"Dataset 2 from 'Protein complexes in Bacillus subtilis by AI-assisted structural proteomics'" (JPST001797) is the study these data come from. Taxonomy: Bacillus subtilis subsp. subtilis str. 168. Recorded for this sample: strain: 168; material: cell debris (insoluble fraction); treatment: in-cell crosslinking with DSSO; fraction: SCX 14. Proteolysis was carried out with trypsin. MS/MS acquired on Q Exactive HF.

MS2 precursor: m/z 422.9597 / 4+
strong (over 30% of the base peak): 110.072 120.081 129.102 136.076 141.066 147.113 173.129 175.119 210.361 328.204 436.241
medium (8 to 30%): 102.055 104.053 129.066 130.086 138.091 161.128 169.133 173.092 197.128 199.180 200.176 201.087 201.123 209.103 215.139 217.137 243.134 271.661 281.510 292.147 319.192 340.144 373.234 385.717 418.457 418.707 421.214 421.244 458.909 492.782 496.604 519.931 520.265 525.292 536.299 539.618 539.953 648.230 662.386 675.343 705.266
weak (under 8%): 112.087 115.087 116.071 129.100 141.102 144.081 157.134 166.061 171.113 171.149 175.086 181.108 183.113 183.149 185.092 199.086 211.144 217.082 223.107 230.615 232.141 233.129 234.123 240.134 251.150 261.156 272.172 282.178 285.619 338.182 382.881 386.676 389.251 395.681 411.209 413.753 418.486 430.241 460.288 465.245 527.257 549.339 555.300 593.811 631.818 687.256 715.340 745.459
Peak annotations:
104.053: Imm-M
110.072: Imm-H
112.087: Imm-R-17
136.076: Imm-Y
175.119: y1
271.661: y4^2+
328.204: y5^2+
340.144: b3
385.717: y6^2+
418.457: p-18^4+
418.707: p-17^4+
436.241: y7^2+
492.782: y8^2+
519.931: y13^3+
520.265: y13^3+ iso1
525.292: y4-17
536.299: y9^2+
593.811: y10^2+
675.343: y11^2+
687.256: b6-18
705.266: b6
First choice: MAHYDSLTDLPNRR
Est. probability: 0.99
Lower-ranked matches: nothing close
Calculated monoisotopic mass: 1687.8100 Da
Explained intensity: 35%
Bond coverage: 10 of 13
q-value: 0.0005
Protein match: Signaling protein YkoW (ykoW, O34311)
Location: 371-384
Species: Bacillus subtilis
Neutral mass: 1687.810 Da
Residues the ladder does not order: A2-H3, P11-R13